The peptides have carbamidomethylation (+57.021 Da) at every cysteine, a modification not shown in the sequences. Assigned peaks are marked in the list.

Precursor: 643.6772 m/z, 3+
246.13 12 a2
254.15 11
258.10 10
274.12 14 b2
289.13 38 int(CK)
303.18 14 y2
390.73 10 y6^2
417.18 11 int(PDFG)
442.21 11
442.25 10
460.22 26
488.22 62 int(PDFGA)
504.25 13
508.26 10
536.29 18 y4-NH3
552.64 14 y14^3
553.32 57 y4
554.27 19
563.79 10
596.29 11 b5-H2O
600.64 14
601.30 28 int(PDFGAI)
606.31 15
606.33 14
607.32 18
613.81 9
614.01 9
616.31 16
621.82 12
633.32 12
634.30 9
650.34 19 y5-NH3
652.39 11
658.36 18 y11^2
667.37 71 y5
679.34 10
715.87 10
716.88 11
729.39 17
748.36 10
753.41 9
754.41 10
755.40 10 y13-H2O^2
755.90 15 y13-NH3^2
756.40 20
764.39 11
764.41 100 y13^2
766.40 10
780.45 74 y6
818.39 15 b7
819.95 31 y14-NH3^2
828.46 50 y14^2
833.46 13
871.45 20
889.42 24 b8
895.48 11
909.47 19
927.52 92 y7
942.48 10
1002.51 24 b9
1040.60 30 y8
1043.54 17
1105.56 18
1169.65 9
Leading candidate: ICKPDFGAIFLNHIQR
Certainty: confident
Modifications: only the fixed ones | Share of listed intensity explained: 64% | Bond coverage: 10 of 15 | Neutral mass: 1928.010 Da

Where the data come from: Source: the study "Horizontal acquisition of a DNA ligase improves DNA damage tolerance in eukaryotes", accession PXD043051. In terms of species, the sample is from Adineta vaga. Conditions of this sample: material: whole animal soluble protein extract. Proteolysis: trypsin. The data come from timsTOF Pro.